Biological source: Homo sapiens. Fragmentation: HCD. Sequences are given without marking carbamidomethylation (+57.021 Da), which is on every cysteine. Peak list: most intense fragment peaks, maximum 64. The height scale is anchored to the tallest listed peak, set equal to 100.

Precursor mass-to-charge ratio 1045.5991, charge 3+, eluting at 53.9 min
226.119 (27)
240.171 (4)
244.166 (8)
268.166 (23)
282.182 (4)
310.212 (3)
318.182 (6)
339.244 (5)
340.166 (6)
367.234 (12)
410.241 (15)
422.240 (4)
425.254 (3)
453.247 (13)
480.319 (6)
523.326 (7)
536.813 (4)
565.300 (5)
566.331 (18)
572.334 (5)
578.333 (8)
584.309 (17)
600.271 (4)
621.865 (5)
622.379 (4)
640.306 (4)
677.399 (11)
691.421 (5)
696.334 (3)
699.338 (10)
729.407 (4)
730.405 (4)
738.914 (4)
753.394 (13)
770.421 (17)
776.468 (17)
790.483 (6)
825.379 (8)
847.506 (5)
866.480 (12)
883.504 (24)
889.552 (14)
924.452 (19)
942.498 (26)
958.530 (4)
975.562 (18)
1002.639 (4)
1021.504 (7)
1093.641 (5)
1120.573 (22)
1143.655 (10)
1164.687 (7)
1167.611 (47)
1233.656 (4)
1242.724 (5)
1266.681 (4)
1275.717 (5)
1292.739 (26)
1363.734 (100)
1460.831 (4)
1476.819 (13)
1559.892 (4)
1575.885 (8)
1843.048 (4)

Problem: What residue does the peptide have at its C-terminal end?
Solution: Lysine, i.e. K.

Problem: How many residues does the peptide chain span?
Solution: It has 29 residues.

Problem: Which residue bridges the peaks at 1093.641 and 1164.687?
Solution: The gap amounts to 71.046; the matching residue is alanine (A) at residue mass 71.037.

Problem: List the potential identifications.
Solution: GFLPQNILPLAQPAVVLPVPQPEIMEVPK
Estimated confidence: firm, 99%
Other candidates: -

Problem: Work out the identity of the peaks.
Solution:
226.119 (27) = internal PQ
240.171 (4) = ?
244.166 (8) = y2
268.166 (23) = internal PAV
282.182 (4) = internal PLA
310.212 (3) = internal VLP
318.182 (6) = b3
339.244 (5) = ?
340.166 (6) = ?
367.234 (12) = internal PAVV
410.241 (15) = internal PLAQ
422.240 (4) = internal PVPQ
425.254 (3) = ?
453.247 (13) = internal LPQN
480.319 (6) = internal PAVVL
523.326 (7) = ?
536.813 (4) = ?
565.300 (5) = internal PQPEI
566.331 (18) = internal PQNIL
572.334 (5) = ?
578.333 (8) = internal PLAQPA
584.309 (17) = y10^2
600.271 (4) = internal PEIME
621.865 (5) = ?
622.379 (4) = ?
640.306 (4) = b6-NH3
677.399 (11) = ?
691.421 (5) = ?
696.334 (3) = ?
699.338 (10) = internal PEIMEV
729.407 (4) = ?
730.405 (4) = y13-NH3^2
738.914 (4) = y13^2
753.394 (13) = b7-NH3
770.421 (17) = b7
776.468 (17) = ?
790.483 (6) = ?
825.379 (8) = ?
847.506 (5) = ?
866.480 (12) = b8-NH3
883.504 (24) = b8
889.552 (14) = ?
924.452 (19) = ?
942.498 (26) = y8
958.530 (4) = ?
975.562 (18) = ?
1002.639 (4) = ?
1021.504 (7) = ?
1093.641 (5) = b10
1120.573 (22) = ?
1143.655 (10) = ?
1164.687 (7) = b11
1167.611 (47) = y10
1233.656 (4) = ?
1242.724 (5) = ?
1266.681 (4) = y11
1275.717 (5) = b12-NH3
1292.739 (26) = b12
1363.734 (100) = y12
1460.831 (4) = b14
1476.819 (13) = y13
1559.892 (4) = b15
1575.885 (8) = y14
1843.048 (4) = y17

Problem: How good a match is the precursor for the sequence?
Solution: The computed m/z is 1045.5944; the error is therefore +4.5 ppm.

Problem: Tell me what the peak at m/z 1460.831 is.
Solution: What appears at m/z 1460.831 is b14, namely the first 14 residues (GFLPQNILPLAQPA), charge 1+.